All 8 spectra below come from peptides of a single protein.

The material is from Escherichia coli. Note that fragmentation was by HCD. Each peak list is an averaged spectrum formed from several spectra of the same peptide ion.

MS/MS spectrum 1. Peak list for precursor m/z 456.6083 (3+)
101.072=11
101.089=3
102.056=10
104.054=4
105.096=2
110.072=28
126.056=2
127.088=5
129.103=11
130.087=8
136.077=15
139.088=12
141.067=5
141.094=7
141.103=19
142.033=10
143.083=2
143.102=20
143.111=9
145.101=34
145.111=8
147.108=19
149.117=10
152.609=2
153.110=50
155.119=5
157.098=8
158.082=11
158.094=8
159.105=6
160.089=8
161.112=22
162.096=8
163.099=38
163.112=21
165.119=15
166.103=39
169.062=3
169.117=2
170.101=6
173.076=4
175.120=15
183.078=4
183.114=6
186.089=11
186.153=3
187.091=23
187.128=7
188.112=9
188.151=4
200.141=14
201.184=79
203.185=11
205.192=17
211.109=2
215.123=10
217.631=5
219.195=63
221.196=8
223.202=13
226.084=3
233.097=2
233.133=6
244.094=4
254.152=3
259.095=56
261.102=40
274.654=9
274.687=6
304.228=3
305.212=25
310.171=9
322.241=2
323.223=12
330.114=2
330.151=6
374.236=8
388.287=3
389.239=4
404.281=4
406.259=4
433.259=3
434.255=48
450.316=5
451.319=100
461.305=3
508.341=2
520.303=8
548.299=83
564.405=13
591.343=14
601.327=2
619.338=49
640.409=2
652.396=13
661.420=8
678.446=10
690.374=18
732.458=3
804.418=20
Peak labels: y1 +K[iTRAQ8plex] at 451.319; y2 +I at 564.405; y3 +N at 678.446; b1 +[iTRAQ8plex]-E at 434.255; b2 +N at 548.299; b3 +A at 619.338; b4 +A at 690.374; b5 +N at 804.418; y3-NH3 at 661.420; y4-NH3 at 732.458; b3-H2O at 601.327; a1 at 406.259; a2 at 520.303; a3 at 591.343; immonium E at 102.056; cleaved tag at 305.212
Proposed sequence: [iTRAQ8plex]-ENAANIK[iTRAQ8plex]
ID confidence: 99%

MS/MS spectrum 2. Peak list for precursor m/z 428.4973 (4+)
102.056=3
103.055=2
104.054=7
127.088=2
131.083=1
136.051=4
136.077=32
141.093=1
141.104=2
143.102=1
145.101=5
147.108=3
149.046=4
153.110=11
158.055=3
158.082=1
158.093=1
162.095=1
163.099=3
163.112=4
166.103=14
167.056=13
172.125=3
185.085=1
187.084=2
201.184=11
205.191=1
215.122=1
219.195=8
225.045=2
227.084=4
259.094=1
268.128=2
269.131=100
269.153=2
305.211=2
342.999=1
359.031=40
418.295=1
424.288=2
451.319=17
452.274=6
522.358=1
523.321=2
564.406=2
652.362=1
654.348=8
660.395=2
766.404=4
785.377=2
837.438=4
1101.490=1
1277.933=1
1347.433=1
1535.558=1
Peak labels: y1 +K[iTRAQ8plex] at 451.319; y2 +I at 564.406; b1 +[iTRAQ8plex]-F at 452.274; b2 +A at 523.321; b3 +E at 652.362; b4 +N at 766.404; b5 +A at 837.438; a1 at 424.288; immonium E at 102.056; immonium Y at 136.077; cleaved tag at 305.211
Proposed sequence: [iTRAQ8plex]-FAENAYFIK[iTRAQ8plex]
ID confidence: 99%

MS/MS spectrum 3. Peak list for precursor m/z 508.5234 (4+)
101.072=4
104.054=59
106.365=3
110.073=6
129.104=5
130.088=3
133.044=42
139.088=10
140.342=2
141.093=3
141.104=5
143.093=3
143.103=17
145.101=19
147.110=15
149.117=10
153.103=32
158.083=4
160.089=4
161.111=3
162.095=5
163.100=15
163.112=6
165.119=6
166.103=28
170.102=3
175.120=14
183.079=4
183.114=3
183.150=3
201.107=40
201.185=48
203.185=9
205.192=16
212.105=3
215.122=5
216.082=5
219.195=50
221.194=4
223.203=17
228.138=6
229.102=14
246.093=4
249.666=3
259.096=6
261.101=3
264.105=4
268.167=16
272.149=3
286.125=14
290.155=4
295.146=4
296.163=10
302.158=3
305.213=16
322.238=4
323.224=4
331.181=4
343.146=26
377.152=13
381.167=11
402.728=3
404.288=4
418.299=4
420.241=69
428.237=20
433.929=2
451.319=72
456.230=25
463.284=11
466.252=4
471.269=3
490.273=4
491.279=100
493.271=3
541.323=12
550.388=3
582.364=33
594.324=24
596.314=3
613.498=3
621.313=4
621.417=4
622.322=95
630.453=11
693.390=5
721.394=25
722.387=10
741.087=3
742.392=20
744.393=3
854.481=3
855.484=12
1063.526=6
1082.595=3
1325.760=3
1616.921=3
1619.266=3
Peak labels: y1 +K[iTRAQ8plex] at 451.319; y2 +M at 582.364; y3 +C[Carbamidomethyl] at 742.392; y4 +L at 855.484; y4^2 at 428.237; y7 +GGL at 1082.595; b1 +[iTRAQ8plex]-D at 420.241; b2 +A at 491.279; b3 +M at 622.322; b4 +V at 721.394; b8 at 1063.526; a2 at 463.284; a3 at 594.324; a4 at 693.390; int. PM-CO at 201.107; int. GGL at 228.138; int. PM at 229.102; int. MGG at 246.093; int. PMG at 286.125; int. AMV at 302.158; int. PMGG at 343.146; int. PMGGL at 456.230; immonium M at 104.054; immonium C(cam) at 133.044; cleaved tag at 305.213; b4+i at 722.387
Proposed sequence: [iTRAQ8plex]-DAMVPMGGLLC[Carbamidomethyl]MK[iTRAQ8plex]
ID confidence: 99%

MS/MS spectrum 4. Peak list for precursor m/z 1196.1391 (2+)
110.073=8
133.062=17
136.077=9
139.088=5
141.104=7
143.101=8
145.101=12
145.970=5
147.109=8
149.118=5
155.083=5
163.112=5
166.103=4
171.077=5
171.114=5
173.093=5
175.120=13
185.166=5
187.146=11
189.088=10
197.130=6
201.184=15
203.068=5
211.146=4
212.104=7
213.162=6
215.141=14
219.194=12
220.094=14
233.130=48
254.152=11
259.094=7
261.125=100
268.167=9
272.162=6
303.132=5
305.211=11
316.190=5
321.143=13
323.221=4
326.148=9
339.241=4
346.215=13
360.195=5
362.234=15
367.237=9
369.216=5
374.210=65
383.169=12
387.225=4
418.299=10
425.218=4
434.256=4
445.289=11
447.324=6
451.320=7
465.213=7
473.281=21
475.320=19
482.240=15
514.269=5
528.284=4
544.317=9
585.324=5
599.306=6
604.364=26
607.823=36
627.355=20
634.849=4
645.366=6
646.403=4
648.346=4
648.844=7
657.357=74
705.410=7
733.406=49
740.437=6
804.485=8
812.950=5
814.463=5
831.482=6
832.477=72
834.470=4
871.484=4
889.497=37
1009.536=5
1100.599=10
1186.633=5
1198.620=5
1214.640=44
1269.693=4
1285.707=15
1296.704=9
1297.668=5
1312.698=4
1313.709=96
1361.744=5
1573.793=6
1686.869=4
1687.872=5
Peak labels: y1 +N at 133.062; y2 +S at 220.094; y3 +T at 321.143; b1 +[iTRAQ8plex]-G at 362.234; b2 +I at 475.320; b3 +E at 604.364; b4 +E at 733.406; b5 +V at 832.477; b6 +G at 889.497; b8 +PN at 1100.599; b9 +N at 1214.640; b10 +V at 1313.709; y2-NH3 at 203.068; y3-H2O at 303.132; b5-H2O at 814.463; b6-H2O at 871.484; a2 at 447.324; a4 at 705.410; a5 at 804.485; a9 at 1186.633; a10 at 1285.707; int. VGP at 254.152; int. VAT at 272.162; int. TIT at 316.190; int. PNN at 326.148; int. VPY at 360.195; int. PYI at 374.210; int. GPNN at 383.169; int. ATIT at 387.225; int. PNNV at 425.218; int. VPYI at 473.281; int. PYIVA at 544.317; int. PYIVAT at 645.366; immonium Y at 136.077; cleaved tag at 305.211
Proposed sequence: [iTRAQ8plex]-GIEEVGPNNVPYIVATITSN
ID confidence: 99%

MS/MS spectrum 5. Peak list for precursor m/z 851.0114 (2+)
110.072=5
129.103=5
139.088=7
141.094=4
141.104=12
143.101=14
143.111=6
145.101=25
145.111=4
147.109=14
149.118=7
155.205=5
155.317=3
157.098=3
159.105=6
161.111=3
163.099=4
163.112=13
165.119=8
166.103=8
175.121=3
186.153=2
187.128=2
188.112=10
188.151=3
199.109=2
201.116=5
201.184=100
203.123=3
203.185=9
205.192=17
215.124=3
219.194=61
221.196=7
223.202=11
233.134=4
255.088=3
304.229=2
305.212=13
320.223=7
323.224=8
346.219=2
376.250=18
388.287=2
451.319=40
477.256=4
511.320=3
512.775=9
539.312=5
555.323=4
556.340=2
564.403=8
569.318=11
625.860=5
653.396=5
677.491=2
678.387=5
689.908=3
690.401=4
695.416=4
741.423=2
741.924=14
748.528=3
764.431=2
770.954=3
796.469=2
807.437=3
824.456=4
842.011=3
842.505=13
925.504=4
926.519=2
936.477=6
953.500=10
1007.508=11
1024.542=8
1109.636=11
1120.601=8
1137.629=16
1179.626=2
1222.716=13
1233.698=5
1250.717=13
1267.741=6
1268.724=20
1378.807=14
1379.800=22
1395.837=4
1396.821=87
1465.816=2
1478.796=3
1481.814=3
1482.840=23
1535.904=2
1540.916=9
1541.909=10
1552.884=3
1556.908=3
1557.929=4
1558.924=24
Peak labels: y1 +K[iTRAQ8plex] at 451.319; y2 +I at 564.403; y3 +I at 677.491; y4 +A at 748.528; b1 +[iTRAQ8plex]-A at 376.250; b2 +Y at 539.312; b3 +R at 695.416; b4 +E at 824.456; b5 +E at 953.500; b5^2 at 477.256; b6 +A at 1024.542; b6^2 at 512.775; b7 +I at 1137.629; b7^2 at 569.318; b8 +I at 1250.717; b8^2 at 625.860; b3-NH3 at 678.387; b4-NH3 at 807.437; b5-NH3 at 936.477; b6-NH3 at 1007.508; b7-NH3 at 1120.601; b8-NH3 at 1233.698; a2 at 511.320; a4 at 796.469; a5 at 925.504; a7 at 1109.636; a8 at 1222.716; prec-H2O^2 at 842.011; prec-NH3^2 at 842.505; cleaved tag at 305.212; a5+i at 926.519
Proposed sequence: [iTRAQ8plex]-AYREEAIIK[iTRAQ8plex]
ID confidence: 99%

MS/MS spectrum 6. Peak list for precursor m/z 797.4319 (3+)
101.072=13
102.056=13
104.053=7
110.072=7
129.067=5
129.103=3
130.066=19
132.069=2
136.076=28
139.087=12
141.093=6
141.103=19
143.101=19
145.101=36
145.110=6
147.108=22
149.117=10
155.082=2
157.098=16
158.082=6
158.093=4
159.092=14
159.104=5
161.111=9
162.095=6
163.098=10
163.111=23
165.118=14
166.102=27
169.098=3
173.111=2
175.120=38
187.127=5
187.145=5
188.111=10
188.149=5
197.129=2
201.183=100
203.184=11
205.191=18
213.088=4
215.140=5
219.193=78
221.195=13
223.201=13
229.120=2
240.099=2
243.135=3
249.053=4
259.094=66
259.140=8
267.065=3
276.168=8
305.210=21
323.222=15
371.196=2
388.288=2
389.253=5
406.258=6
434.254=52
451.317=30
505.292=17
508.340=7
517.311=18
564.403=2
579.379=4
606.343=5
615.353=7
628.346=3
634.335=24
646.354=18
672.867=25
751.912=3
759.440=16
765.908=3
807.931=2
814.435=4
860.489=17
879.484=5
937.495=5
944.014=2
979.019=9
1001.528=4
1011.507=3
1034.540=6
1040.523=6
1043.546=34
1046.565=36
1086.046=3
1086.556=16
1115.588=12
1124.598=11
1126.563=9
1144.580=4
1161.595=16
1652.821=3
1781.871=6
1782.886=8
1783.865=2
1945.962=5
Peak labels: y1 +R at 175.120; y2 +T at 276.168; y3 +I at 389.253; y4 +Q at 517.311; y5 +E at 646.354; y6 +I at 759.440; y7 +T at 860.489; y8 +W at 1046.565; y9 +D at 1161.595; y13^2 at 979.019; b1 +[iTRAQ8plex]-E at 434.254; b2 +A at 505.292; b3 +E at 634.335; b5^2 +YK[iTRAQ8plex] at 615.353; b6^2 +D at 672.867; b7^2 +W at 765.908; b10^2 +TIE at 937.495; b11^2 +Q at 1001.528; y1-NH3 at 158.093; y2-NH3 at 259.140; y5-H2O at 628.346; y9-NH3 at 1144.580; b8-NH3^2 at 807.931; a1 at 406.258; a3 at 606.343; int. IEQ at 371.196; immonium Q at 101.072; immonium E at 102.056; immonium Y at 136.076; immonium W at 159.092; cleaved tag at 305.210
Proposed sequence: [iTRAQ8plex]-EAEYK[iTRAQ8plex]DWTIEQITR
ID confidence: 99%

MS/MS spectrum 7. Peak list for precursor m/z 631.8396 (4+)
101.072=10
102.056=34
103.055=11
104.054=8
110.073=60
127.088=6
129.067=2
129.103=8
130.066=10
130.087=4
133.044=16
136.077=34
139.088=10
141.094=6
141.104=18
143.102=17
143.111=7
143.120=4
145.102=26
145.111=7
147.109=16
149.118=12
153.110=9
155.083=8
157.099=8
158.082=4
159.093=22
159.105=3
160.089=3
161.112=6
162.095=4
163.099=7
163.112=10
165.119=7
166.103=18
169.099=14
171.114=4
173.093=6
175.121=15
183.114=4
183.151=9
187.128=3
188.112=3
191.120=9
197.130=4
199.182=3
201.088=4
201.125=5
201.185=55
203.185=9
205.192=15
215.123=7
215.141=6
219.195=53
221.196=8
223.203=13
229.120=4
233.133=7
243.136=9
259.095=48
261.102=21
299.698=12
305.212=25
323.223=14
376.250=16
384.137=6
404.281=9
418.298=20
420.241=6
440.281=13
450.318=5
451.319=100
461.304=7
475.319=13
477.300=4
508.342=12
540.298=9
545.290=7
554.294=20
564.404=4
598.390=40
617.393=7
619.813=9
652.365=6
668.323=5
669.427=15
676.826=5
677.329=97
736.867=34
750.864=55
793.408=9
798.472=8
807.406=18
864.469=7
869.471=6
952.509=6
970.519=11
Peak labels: y1 +K[iTRAQ8plex] at 451.319; y2 +F at 598.390; y2^2 at 299.698; y3 +A at 669.427; y4 +E at 798.472; b1 +[iTRAQ8plex]-A at 376.250; b2 +T at 477.300; b5 +YTQ at 869.471; b6 +T at 970.519; b7^2 +H at 554.294; b8^2 +M at 619.813; b9^2 +D at 677.329; b10^2 +F at 750.864; b11^2 +I at 807.406; b6-H2O at 952.509; b7-H2O^2 at 545.290; b9-H2O^2 at 668.323; int. HMD at 384.137; immonium Q at 101.072; immonium E at 102.056; immonium M at 104.054; immonium H at 110.073; immonium Y at 136.077; cleaved tag at 305.212
Proposed sequence: [iTRAQ8plex]-ATYTQTHMDFIIEAFK[iTRAQ8plex]
ID confidence: 99%

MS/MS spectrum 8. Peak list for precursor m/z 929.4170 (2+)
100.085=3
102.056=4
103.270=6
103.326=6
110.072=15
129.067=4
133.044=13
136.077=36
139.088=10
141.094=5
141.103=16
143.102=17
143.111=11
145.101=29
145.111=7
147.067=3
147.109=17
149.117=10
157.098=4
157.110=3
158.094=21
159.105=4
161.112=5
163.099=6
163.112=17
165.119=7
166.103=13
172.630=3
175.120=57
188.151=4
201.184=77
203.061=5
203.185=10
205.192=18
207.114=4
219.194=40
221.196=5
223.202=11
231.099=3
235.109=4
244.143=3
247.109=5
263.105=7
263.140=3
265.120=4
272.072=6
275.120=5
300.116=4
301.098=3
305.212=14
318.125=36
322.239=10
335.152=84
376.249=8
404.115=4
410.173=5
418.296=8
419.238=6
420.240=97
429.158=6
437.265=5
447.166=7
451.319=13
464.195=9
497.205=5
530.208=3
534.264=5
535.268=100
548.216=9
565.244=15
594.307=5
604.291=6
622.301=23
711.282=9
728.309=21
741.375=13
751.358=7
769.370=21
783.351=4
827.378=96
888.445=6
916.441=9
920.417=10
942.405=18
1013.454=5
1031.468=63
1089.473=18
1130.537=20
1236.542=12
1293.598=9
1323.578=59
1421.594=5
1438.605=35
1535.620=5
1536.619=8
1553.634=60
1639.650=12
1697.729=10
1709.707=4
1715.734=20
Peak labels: y1 +R at 175.120; y2 +C[Carbamidomethyl] at 335.152; y3 +E at 464.195; y4 +T at 565.244; y5 +Y at 728.309; y6 +V at 827.378; y7 +D at 942.405; y8 +F at 1089.473; y9 +F at 1236.542; y10 +S at 1323.578; y11 +D at 1438.605; b1 +[iTRAQ8plex]-D at 420.240; b2 +D at 535.268; b3 +S at 622.301; b4 +F at 769.370; b5 +F at 916.441; b6 +D at 1031.468; b7 +V at 1130.537; b8 +Y at 1293.598; y1-H2O at 157.110; y1-NH3 at 158.094; y2-NH3 at 318.125; y3-NH3 at 447.166; y4-NH3 at 548.216; y5-NH3 at 711.282; b3-H2O at 604.291; b4-H2O at 751.358; b6-H2O at 1013.454; a3 at 594.307; a4 at 741.375; a5 at 888.445; prec-H2O^2 at 920.417; int. SF-CO at 207.114; int. TE at 231.099; int. SF at 235.109; int. YT-H2O at 247.109; int. FD at 263.105; int. VY at 263.140; int. YT at 265.120; int. FFD at 410.173; int. DSFF at 497.205; immonium E at 102.056; immonium C(cam) at 133.044; immonium Y at 136.077; cleaved tag at 305.212
Proposed sequence: [iTRAQ8plex]-DDSFFDVYTEC[Carbamidomethyl]R
ID confidence: 99%

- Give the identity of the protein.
  Tryptophanase (tnaA, P0A853).

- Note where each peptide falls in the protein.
  AYREEAIIK (25-33), GIEEVGPNNVPYIVATITSN (179-198), FAENAYFIK (231-239), EAEYKDWTIEQITR (242-255), DAMVPMGGLLCMK (271-283), DDSFFDVYTECR (284-295), ATYTQTHMDFIIEAFK (425-440), ENAANIK (444-450).

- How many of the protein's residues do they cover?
  100 of 471 amino acid residues (21%).